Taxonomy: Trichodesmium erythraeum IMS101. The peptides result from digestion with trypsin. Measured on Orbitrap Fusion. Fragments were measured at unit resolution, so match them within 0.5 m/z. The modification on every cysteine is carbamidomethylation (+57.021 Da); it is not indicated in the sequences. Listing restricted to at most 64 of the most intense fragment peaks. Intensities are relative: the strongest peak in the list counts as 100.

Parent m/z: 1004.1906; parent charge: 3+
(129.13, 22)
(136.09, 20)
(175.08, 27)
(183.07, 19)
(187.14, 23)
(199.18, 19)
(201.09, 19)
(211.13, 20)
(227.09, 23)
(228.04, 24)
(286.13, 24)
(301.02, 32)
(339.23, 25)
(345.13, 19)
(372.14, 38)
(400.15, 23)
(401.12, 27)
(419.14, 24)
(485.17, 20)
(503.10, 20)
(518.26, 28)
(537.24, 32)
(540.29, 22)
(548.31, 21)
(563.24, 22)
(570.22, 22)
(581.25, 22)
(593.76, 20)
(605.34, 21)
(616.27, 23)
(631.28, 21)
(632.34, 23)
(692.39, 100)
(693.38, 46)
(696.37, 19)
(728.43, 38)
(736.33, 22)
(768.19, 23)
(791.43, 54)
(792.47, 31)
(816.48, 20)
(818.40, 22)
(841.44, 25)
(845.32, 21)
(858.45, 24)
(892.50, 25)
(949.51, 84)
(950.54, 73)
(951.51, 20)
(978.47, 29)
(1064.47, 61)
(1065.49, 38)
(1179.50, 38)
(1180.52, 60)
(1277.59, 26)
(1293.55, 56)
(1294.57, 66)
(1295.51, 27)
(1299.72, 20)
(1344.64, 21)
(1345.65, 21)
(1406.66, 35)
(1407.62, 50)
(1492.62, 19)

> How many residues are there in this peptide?
It has 28 residues.

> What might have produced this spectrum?
GGGEVYLNSPIKEFLLNDDGTVSGFLIR
Confidence in the match: very strong

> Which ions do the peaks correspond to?
imm. Y at 136.09, y1 at 175.08, y3²⁺ at 201.09, b4 at 301.02, a5 at 372.14, b5 at 400.15, y3 at 401.12, y4 at 548.31, b6 at 563.24, y5 at 605.34, y6 at 692.39, y6 13C at 693.38, y7 at 791.43, y7 13C at 792.47, y8 at 892.50, y9 at 949.51, y10 at 1064.47, y10 13C at 1065.49, y11 at 1179.50, y12 at 1293.55, b13 at 1344.64, b13 13C at 1345.65, y13 at 1406.66